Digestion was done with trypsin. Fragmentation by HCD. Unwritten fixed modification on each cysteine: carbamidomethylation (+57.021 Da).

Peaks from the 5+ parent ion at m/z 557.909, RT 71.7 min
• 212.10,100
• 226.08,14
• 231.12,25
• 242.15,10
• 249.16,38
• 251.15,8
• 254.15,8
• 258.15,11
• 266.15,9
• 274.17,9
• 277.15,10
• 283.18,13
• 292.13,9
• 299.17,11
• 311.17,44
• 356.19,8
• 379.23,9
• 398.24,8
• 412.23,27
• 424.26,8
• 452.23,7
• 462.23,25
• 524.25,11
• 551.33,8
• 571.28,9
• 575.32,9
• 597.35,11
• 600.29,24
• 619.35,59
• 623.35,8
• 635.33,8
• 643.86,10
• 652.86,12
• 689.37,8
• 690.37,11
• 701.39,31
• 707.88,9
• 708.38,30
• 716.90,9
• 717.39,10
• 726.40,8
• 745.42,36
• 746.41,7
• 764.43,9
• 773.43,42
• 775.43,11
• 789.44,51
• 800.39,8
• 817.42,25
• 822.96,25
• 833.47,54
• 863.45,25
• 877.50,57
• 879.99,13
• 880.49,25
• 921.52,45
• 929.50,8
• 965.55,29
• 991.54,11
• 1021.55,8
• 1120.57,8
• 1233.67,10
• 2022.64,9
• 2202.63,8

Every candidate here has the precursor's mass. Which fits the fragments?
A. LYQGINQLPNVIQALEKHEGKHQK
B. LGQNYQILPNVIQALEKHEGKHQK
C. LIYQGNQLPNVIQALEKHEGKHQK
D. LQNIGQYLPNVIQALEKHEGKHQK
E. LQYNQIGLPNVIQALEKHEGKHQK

Option A: LYQGINQLPNVIQALEKHEGKHQK. For the b and y ions, the match counts are 21 for A, 16 for B, 18 for C, 18 for D and 17 for E.

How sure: very strong
Assigned peaks: 212.10 [PN internal], 242.15 [QL internal], 249.16 [a2], 258.15 [y2-NH3], 277.15 [b2], 292.13 [YQ internal], 299.17 [y5²⁺], 311.17 [PNV internal], 356.19 [INQ internal], 412.23 [y3], 424.26 [LPNV internal], 452.23 [KHEG internal], 462.23 [b4], 524.25 [EKHE internal], 575.32 [b5], 597.35 [y5], 619.35 [y16³⁺], 623.35 [PNVIQA internal], 643.86 [y11-H2O²⁺], 652.86 [y11²⁺], 689.37 [b6], 707.88 [y12-H2O²⁺], 708.38 [y6-H2O], 716.90 [y12²⁺], 726.40 [y6], 764.43 [y13-H2O²⁺], 773.43 [y13²⁺], 775.43 [y20³⁺], 800.39 [b7-NH3], 817.42 [b7], 822.96 [y14²⁺], 863.45 [y7], 879.99 [y15²⁺], 880.49 [b23³⁺], 991.54 [y8], 1021.55 [b18-H2O²⁺], 1120.57 [y9], 1233.67 [y10]